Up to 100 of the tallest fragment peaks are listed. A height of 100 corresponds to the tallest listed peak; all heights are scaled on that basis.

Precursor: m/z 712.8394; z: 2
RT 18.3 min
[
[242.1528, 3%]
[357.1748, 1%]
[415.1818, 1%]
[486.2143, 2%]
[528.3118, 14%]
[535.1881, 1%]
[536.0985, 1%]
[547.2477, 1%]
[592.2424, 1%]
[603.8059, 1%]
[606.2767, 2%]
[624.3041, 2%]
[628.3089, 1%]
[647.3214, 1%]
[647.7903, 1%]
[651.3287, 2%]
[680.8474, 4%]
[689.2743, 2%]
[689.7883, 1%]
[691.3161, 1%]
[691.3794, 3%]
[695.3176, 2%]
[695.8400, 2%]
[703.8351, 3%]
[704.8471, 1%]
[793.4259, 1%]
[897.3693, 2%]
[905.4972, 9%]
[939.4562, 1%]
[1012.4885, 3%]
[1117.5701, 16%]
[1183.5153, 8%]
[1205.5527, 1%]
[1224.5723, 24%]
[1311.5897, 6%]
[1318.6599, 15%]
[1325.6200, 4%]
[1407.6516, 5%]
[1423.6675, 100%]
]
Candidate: IQDEM(ox)TYPGQVK [0.99]
PTMs: oxidation on M5 | Formula: C61H97N15O22S | Monoisotopic mass: 1423.6653 Da | Bond coverage: 6 of 11 | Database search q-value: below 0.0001
Peak annotations: 528.3118 = y5 | 1183.5153 = y10 | 1311.5897 = y11 | 703.8351 = precursor-H2O²⁺ | 691.3794 = y6 | 242.1528 = b2 | 897.3693 = b7 | 486.2143 = b4 | 357.1748 = b3 | 647.7903 = y11-NH3²⁺ | 939.4562 = y8

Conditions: Enzyme: trypsin. Spectrometer: timsTOF Pro.